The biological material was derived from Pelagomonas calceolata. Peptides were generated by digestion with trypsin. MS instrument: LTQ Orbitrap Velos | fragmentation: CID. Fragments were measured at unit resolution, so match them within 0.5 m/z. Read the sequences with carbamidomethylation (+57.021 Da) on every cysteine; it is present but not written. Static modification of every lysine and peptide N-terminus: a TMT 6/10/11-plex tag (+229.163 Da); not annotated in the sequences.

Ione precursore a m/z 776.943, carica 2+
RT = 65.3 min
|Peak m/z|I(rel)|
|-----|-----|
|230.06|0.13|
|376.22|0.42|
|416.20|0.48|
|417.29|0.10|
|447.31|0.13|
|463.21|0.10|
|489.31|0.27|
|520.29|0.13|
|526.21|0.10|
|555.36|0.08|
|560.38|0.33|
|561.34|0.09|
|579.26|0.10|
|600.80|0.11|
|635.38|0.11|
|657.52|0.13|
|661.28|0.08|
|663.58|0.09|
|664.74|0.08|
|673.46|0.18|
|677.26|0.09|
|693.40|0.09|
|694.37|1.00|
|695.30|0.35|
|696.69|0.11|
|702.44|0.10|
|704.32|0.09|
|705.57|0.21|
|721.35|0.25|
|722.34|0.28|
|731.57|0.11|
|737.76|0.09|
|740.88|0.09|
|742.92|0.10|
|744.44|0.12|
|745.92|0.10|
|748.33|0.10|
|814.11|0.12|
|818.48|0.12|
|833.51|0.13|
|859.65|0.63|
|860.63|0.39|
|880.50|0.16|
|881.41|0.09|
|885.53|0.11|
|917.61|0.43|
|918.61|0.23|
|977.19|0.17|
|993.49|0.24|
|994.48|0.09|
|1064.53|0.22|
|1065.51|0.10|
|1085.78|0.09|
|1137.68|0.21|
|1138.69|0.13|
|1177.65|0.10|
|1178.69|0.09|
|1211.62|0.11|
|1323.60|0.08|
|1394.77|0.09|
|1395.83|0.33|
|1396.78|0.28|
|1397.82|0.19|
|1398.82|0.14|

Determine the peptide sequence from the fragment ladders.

Precursor neutral mass is 1551.871 Da (m/z 776.943, charge state 2+).

Stepping through the y ions from the C-terminus, beginning from water plus a proton (19.018):
y1 376.22: +357.20 = K(+229.16)
y2 489.31: +113.09 = L/I
y3 560.38: +71.07 = A
y4 673.46: +113.08 = L/I
y5 859.65: +186.19 = W
y7 1137.68: +278.03 = possibly D + Y, or F + M, or M + M(+15.99) (order not shown)
Going from the last y ion to the whole peptide (MH+): 415.20 = possibly W, or A + D, or E + G, or S + V, after taking off the terminal +229.16 (order not shown)

b ions, from the N-terminus, starting at a proton (1.007):
b(n) 416.20: +415.19 = possibly W, or A + D, or E + G, or S + V, after taking off the terminal +229.16 (order not shown)
b(n) 579.26: +163.06 = Y
b(n) 694.37: +115.11 = D
b(n) 880.50: +186.13 = W
b(n) 993.49: +112.99 = L/I
b(n) 1064.53: +71.04 = A
b(n) 1177.65: +113.12 = L/I
(MH+ - H2O) less the final b ion: 357.22 = K(+229.16)

Together the steps give <gap 415.19>YDWLALK, with each open stretch written as its mass. Leu and Ile weigh the same, so both are written L.

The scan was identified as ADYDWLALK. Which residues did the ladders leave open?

[TMT6plex]-AD accounts for the 415.19 gap (calc. 415.227).
The whole peptide comes to 1551.870 Da, against 1551.871 measured.

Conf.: very strong
Ions assigned: b4 at 694.37; y5 at 859.65; b2 at 416.20; y1 at 376.22; y5 iso1 at 860.63; b4 iso1 at 695.30; y3 at 560.38; y2 at 489.31; b6 at 993.49; b7 at 1064.53; y7 at 1137.68; y4 at 673.46; b5 at 880.50; y7 iso1 at 1138.69; b7 iso1 at 1065.51; b8 at 1177.65; b2 iso1 at 417.29; b3 at 579.26; b6 iso1 at 994.48; b8 iso1 at 1178.69; b5 iso1 at 881.41